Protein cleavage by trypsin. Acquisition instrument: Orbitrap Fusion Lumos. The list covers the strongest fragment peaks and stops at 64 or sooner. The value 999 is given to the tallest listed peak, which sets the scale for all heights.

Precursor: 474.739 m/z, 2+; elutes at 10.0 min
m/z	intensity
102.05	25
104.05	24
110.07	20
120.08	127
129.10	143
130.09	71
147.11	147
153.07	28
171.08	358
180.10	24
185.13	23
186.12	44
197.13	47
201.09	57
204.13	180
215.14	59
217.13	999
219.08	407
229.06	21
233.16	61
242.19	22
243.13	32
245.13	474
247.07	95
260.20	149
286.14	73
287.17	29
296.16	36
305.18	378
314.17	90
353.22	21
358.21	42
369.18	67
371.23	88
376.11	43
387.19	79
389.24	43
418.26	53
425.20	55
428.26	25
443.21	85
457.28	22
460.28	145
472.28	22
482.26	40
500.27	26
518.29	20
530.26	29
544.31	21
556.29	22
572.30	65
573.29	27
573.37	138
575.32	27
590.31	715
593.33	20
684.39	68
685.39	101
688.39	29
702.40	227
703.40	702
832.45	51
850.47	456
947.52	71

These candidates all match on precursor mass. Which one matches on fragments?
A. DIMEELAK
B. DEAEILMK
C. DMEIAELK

C - DMEIAELK.

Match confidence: 99%
Peak annotations: 102.05 imm(E); 104.05 imm(M); 129.10 y1-H2O; 130.09 y1-NH3; 147.11 y1; 219.08 a2; 229.06 b2-H2O; 242.19 y2-H2O; 247.07 b2; 260.20 y2; 296.16 int. EIA-H2O; 314.17 int. EIA; 371.23 y3-H2O; 376.11 b3; 389.24 y3; 443.21 int. EIAE; 460.28 y4; 684.39 y6-H2O; 702.40 y6